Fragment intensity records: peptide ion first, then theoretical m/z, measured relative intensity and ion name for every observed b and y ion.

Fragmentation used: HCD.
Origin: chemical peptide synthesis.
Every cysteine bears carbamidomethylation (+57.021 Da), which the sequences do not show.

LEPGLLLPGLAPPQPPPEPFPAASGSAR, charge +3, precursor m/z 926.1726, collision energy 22
picco 175.12: 1 = y1,
picco 480.75: 1 = y10²⁺,
picco 510.29: 1 = b5,
picco 593.80: 1 = y12²⁺,
picco 623.38: 2 = b6,
picco 642.32: 5 = y13²⁺,
picco 690.85: 100 = y14²⁺,
picco 716.37: 1 = y8,
picco 736.46: 13 = b7,
picco 833.51: 1 = b8,
picco 851.93: 21 = y17²⁺,
picco 887.45: 3 = y18²⁺,
picco 960.49: 3 = y10,
picco 1003.62: 4 = b10,
picco 1021.03: 18 = y21²⁺,
picco 1074.66: 15 = b11,
picco 1077.57: 2 = y22²⁺,
picco 1186.59: 3 = y12,
picco 1283.64: 5 = y13,
picco 1380.69: 4 = y14,
picco 1396.82: 18 = b14

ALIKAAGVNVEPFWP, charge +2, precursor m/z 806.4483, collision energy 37
picco 116.07: 95 = y1,
picco 185.13: 50 = b2,
picco 298.21: 22 = b3,
picco 302.15: 74 = y2,
picco 419.76: 35 = b9²⁺,
picco 469.30: 13 = b10²⁺,
picco 497.34: 30 = b5,
picco 546.27: 17 = y4,
picco 568.38: 37 = b6,
picco 625.40: 13 = b7,
picco 724.47: 54 = b8,
picco 838.51: 100 = b9,
picco 937.58: 33 = b10,
picco 1066.63: 70 = b11

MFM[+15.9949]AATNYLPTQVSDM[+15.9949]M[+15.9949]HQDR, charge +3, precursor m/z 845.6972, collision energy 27
picco 175.12: 16 = y1,
picco 279.12: 13 = b2,
picco 426.15: 38 = b3,
picco 497.19: 17 = b4,
picco 568.23: 12 = b5,
picco 738.81: 100 = y12²⁺,
picco 795.36: 35 = y13²⁺,
picco 849.33: 7 = y6,
picco 876.89: 17 = y14²⁺,
picco 933.91: 19 = y15²⁺,
picco 946.38: 7 = b8,
picco 964.36: 8 = y7,
picco 984.43: 42 = y16²⁺,
picco 1019.95: 23 = y17²⁺,
picco 1051.39: 20 = y8,
picco 1055.47: 35 = y18²⁺,
picco 1128.99: 9 = y19²⁺,
picco 1150.46: 17 = y9,
picco 1476.62: 38 = y12

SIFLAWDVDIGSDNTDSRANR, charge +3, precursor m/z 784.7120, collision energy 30
picco 175.12: 23 = y1,
picco 201.12: 24 = b2,
picco 348.19: 24 = b3,
picco 467.23: 14 = y8²⁺,
picco 596.77: 14 = y11²⁺,
picco 603.33: 19 = y5,
picco 653.31: 39 = y12²⁺,
picco 710.82: 31 = y13²⁺,
picco 760.36: 39 = y14²⁺,
picco 817.87: 58 = y15²⁺,
picco 910.91: 100 = y16²⁺,
picco 946.43: 79 = y17²⁺,
picco 1002.97: 18 = y18²⁺